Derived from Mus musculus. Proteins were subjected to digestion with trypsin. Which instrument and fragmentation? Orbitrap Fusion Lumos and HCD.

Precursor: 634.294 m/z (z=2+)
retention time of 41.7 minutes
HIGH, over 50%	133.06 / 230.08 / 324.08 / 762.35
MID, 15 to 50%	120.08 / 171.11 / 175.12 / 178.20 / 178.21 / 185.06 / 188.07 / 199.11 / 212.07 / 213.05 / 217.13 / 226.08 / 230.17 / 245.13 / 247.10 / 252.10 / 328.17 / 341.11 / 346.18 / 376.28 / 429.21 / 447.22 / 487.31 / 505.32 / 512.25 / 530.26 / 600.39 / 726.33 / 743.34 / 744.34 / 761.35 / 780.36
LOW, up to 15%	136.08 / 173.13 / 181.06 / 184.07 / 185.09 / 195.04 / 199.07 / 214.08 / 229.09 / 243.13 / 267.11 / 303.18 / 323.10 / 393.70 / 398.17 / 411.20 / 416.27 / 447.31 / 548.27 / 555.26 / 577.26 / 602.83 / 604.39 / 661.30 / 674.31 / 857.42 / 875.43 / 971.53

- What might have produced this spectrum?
  TPFTTSGSLENN [0.99]

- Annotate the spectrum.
  133.06 is y1; 230.08 is y2-NH3; 346.18 is b3; 328.17 is b3-H2O; 120.08 is imm(F); 247.10 is y2; 761.35 is b8-H2O; 447.22 is b4; 199.11 is b2; 429.21 is b4-H2O; 171.11 is a2; 530.26 is b5-H2O; 229.09 is y2-H2O; 674.31 is b7-H2O; 548.27 is b5

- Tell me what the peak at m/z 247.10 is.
  The peak at m/z 247.10 is the ion y2, which here means the last 2 residues (NN), charge 1+.

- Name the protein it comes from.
  Cysteine dioxygenase type 1 (Cdo1, P60334), residues 189 to 200.